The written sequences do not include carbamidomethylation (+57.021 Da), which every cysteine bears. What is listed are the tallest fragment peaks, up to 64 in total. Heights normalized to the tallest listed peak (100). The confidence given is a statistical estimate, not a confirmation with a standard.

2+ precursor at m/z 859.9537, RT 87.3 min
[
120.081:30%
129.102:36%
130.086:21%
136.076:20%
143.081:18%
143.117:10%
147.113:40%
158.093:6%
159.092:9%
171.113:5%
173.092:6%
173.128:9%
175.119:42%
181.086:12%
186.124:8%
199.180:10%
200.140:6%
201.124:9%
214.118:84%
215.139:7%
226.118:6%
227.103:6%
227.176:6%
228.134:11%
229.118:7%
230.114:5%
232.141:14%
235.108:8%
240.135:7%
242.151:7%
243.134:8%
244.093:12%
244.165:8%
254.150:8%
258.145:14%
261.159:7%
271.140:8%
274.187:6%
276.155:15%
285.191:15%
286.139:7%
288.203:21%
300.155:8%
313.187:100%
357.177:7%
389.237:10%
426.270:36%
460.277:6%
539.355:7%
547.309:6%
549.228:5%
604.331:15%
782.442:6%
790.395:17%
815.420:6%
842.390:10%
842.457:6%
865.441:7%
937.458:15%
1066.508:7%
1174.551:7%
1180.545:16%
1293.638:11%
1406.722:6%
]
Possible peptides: {"[Carbamyl]-VAVILNEFGEGSALEK": 0.99}
Chemical formula: C76H123N19O26; Theoretical neutral mass: 1717.8887 Da; Neutral mass: 1717.893 Da
Fragment matches:
mz,ion
120.081,imm. F
129.102,y1-H2O
130.086,y1-NH3
143.081,b1
143.117,internal AV-CO
147.113,y1
171.113,internal AV
186.124,a2
199.180,internal IL-CO
200.140,internal LN-CO
214.118,b2
215.139,internal LE-CO
227.176,internal IL
228.134,internal LN
243.134,internal LE
244.093,internal NE
258.145,y2-H2O
276.155,y2
285.191,a3
313.187,b3
357.177,internal LNE
389.237,y3
426.270,b4
460.277,y4
539.355,b5
547.309,y5
604.331,y6
782.442,b7
790.395,y8
937.458,y9
1066.508,y10
1180.545,y11
1293.638,y12
1406.722,y13

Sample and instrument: The sample material stems from Homo sapiens. Recorded for this sample: clinical group: histologically normal; time: fetal; material: brain; extract: basic reversed-phase peptide fractionation; method: basic reversed-phase fractionation, LTQ Orbitrap Elite; fraction: 21. The proteins underwent trypsin digestion. These are HCD spectra.